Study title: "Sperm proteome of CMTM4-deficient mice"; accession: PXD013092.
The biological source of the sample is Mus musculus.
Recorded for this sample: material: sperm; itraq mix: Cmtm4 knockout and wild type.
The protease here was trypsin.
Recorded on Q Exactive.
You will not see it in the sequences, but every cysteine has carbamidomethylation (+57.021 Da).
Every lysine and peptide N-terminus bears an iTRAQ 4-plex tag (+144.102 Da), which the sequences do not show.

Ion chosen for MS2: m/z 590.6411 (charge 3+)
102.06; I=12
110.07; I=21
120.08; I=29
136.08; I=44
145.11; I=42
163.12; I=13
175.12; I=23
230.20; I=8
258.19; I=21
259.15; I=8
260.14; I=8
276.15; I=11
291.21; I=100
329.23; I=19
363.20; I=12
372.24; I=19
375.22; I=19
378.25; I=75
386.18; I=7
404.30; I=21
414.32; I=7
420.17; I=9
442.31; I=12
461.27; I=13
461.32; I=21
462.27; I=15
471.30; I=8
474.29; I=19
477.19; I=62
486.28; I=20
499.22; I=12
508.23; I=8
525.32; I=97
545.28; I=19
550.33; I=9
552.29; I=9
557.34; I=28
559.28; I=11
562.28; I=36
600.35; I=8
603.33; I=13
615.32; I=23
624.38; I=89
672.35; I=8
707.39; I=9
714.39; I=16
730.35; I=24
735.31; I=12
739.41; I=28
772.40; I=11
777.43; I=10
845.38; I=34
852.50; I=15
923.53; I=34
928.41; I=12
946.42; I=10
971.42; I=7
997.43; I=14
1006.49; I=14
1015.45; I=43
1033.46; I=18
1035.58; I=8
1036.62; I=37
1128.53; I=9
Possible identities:
* NLNEDDTSLVFSK - confident
PTMs: only the fixed ones
Elemental formula: C71[13C]6H124N18[15N]2O27
Theoretical neutral mass: 1768.9087 Da
Intensity explained: 46%
Bond coverage: 12 of 12
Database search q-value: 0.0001
From protein: Neurolysin, mitochondrial (Nln, Q91YP2)
Location: 205-217
Precursor neutral mass: 1768.901 Da
Order taken from the database: none
Ion assignments:
102.06; I=12 = immonium E
110.07; I=21 = unknown
120.08; I=29 = immonium F
136.08; I=44 = unknown
145.11; I=42 = cleaved tag
163.12; I=13 = unknown
175.12; I=23 = unknown
230.20; I=8 = unknown
258.19; I=21 = unknown
259.15; I=8 = b1
260.14; I=8 = unknown
276.15; I=11 = unknown
291.21; I=100 = y1
329.23; I=19 = unknown
363.20; I=12 = unknown
372.24; I=19 = b2
375.22; I=19 = unknown
378.25; I=75 = y2
386.18; I=7 = unknown
404.30; I=21 = unknown
414.32; I=7 = unknown
420.17; I=9 = unknown
442.31; I=12 = unknown
461.27; I=13 = unknown
461.32; I=21 = unknown
462.27; I=15 = unknown
471.30; I=8 = unknown
474.29; I=19 = unknown
477.19; I=62 = unknown
486.28; I=20 = b3
499.22; I=12 = unknown
508.23; I=8 = unknown
525.32; I=97 = y3
545.28; I=19 = unknown
550.33; I=9 = unknown
552.29; I=9 = unknown
557.34; I=28 = unknown
559.28; I=11 = unknown
562.28; I=36 = unknown
600.35; I=8 = unknown
603.33; I=13 = unknown
615.32; I=23 = b4
624.38; I=89 = y4
672.35; I=8 = unknown
707.39; I=9 = unknown
714.39; I=16 = unknown
730.35; I=24 = b5
735.31; I=12 = unknown
739.41; I=28 = unknown
772.40; I=11 = unknown
777.43; I=10 = unknown
845.38; I=34 = b6
852.50; I=15 = unknown
923.53; I=34 = unknown
928.41; I=12 = b7-H2O
946.42; I=10 = b7
971.42; I=7 = unknown
997.43; I=14 = unknown
1006.49; I=14 = unknown
1015.45; I=43 = b8-H2O
1033.46; I=18 = b8
1035.58; I=8 = unknown
1036.62; I=37 = unknown
1128.53; I=9 = b9-H2O